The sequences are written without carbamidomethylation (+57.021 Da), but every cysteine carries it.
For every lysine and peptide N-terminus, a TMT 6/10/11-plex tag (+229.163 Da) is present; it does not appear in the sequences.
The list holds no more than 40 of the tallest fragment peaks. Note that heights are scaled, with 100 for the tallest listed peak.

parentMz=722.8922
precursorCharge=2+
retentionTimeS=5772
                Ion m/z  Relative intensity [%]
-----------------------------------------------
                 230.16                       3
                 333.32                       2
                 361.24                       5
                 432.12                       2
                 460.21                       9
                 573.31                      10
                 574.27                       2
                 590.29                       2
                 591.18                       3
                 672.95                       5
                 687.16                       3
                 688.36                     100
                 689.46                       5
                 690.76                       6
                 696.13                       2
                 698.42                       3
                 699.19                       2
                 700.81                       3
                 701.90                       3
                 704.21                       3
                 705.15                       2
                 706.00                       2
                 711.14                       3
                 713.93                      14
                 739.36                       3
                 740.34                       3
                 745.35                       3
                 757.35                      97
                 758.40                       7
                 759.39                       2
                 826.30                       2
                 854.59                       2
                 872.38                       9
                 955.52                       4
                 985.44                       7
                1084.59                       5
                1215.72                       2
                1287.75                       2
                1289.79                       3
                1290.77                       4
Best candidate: MVLN[Deamidated]GPLGSGNR - 99%
Chemical formula: C58[13C]4H106N17[15N]O19S
Cleavages seen: 6 of 11
Stretches of unproven order: P6-L7, G8-R12
Identified fragments:
  361.24 b1
  432.12 a2
  460.21 b2
  573.31 b3
  574.27 b3 M+1
  688.36 b4
  689.46 b4 M+1
  713.93 p-H2O 2+
  739.36 y8-H2O
  745.35 b5
  757.35 y8
  758.40 y8 M+1
  872.38 y9
  955.52 b7
  985.44 y10
  1084.59 y11

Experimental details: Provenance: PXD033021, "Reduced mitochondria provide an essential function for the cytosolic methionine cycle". The analysed material came from Paratrimastix pyriformis. Sample details: material: cells; tmt channels: differential centrifugation subcellular fractions (LOPIT). Proteolysis: trypsin. Fragmentation: CID; instrument: Orbitrap Fusion. Low-resolution MS/MS; allow 0.5 m/z on fragment masses.